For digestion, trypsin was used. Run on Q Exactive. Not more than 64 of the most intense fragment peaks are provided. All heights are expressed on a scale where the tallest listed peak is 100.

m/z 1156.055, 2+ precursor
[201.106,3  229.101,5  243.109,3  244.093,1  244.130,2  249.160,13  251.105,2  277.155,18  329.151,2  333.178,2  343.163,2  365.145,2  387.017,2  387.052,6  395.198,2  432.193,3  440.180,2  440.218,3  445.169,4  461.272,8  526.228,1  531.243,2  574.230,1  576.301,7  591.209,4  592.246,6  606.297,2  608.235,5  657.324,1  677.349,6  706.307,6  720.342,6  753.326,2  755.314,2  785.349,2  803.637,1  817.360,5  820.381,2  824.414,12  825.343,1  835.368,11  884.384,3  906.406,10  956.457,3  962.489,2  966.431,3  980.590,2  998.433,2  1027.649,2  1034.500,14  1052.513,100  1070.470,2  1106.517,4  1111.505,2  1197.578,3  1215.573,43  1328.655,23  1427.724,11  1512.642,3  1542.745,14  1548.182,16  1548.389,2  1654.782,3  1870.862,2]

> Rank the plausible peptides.
- YLYSNQDVLYPMFTDKDAK | 0.99

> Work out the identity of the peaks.
  1052.513 y9
  1215.573 y10
  1328.655 y11
  277.155 b2
  1034.500 y9-H2O
  1542.745 y13
  249.160 a2
  824.414 y7
  1427.724 y12
  461.272 y4
  576.301 y5
  592.246 internal PMFTD
  677.349 y6
  720.342 internal PMFTDK
  229.101 internal PM
  445.169 internal SNQD
  884.384 b7
  440.218 b3
  243.109 internal NQ
  966.431 b8-NH3
  201.106 internal PM-CO
  343.163 internal QDV
  333.178 y3
  251.105 internal YS
  365.145 internal YSN
  244.130 internal DK
  244.093 internal QD

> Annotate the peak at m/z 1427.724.
That's y12 at m/z 1427.724, in other words the last 12 residues (VLYPMFTDKDAK), charge 1+.

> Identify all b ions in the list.
b2, b3 and b7.

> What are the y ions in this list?
y3, y4, y5, y6, y7, y9, y10, y11, y12 and y13.

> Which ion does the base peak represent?
m/z 1052.513: y9, the last 9 residues (PMFTDKDAK), charge 1+.